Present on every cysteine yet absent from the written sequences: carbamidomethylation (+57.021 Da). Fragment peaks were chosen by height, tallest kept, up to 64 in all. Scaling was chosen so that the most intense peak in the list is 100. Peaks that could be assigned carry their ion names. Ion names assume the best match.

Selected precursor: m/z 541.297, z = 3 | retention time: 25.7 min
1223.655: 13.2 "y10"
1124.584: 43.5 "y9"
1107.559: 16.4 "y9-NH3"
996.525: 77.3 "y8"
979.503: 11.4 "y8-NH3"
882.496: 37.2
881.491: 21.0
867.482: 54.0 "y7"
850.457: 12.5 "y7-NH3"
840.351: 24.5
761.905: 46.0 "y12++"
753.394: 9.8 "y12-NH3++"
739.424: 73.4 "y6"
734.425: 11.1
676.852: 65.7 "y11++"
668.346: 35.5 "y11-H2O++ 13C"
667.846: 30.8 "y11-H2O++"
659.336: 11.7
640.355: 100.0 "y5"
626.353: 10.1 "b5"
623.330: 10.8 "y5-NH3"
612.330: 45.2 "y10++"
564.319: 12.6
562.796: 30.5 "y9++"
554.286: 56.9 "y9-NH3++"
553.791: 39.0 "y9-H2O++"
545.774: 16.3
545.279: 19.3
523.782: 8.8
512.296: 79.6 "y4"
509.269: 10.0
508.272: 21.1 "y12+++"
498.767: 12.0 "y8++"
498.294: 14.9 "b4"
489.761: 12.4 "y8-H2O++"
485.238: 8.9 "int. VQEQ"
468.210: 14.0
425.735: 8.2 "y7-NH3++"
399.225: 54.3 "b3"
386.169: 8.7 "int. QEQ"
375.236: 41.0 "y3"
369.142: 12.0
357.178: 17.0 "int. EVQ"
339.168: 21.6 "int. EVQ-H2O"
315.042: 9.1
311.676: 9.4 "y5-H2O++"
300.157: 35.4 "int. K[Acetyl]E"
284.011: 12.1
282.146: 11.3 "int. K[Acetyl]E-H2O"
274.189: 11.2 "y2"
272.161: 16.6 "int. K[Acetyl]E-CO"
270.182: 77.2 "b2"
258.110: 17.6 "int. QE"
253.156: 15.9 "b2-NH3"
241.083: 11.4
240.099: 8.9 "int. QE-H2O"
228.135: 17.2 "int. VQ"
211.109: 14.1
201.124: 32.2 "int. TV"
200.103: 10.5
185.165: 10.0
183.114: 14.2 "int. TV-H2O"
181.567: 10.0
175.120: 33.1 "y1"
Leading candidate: VK[Acetyl]EVQEQVQHTVR 0.99
Modifications: acetylation on K2; Monoisotopic mass: 1620.8584 Da; Bond coverage: 12 of 12; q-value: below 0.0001; Species: Saccharomyces cerevisiae; Observed mass: 1620.869 Da

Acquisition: The sample originates from Saccharomyces cerevisiae. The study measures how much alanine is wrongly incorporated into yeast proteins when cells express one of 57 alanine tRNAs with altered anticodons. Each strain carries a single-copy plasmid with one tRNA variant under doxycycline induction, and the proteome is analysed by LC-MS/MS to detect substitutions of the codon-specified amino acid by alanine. Recorded for this sample: material: cells; medium: medium lacking leucine and uracil. Cleavage enzyme: trypsin. Instrument used: Orbitrap Eclipse. Fragmentation used: HCD.